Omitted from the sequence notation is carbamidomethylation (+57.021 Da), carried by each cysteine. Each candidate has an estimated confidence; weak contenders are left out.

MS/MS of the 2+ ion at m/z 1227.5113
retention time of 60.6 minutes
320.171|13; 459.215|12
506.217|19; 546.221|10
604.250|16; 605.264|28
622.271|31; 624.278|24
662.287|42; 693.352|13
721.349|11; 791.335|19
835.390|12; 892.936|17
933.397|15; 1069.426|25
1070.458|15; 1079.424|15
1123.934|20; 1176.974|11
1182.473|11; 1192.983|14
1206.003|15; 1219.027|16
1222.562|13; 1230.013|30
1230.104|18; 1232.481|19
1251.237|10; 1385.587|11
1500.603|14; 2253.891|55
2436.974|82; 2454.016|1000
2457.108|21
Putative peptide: TVEEYVNNSWYDYEGDGNSGR (99%)
Mods: none
Theoretical neutral mass: 2453.0044 Da
Precursor error: +1.5 ppm
Share of listed intensity explained: 77%
From protein: Hydrogenase (BKM63_22915, A0A1J7CJ95)
Species: Flavobacterium johnsoniae
Precursor neutral mass: 2453.008 Da
Residues whose order the peaks leave open: N8-W10, D16-R21
What each peak is:
  459.215 b(4)
  604.250 b(5)-H2O
  605.264 y(6)
  622.271 b(5)
  662.287 y(7)
  721.349 b(6)
  791.335 y(8)
  835.390 b(7)
  1069.426 y(10)
  1176.974 y(20)^2+
  1232.481 y(11)
  1385.587 b(11)
  1500.603 b(12)
  2253.891 y(19)
  2454.016 parent

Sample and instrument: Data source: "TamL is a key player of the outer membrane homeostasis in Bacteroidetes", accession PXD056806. The sample is from Flavobacterium johnsoniae. Proteolysis was carried out with trypsin. The peptides were measured on timsTOF Pro.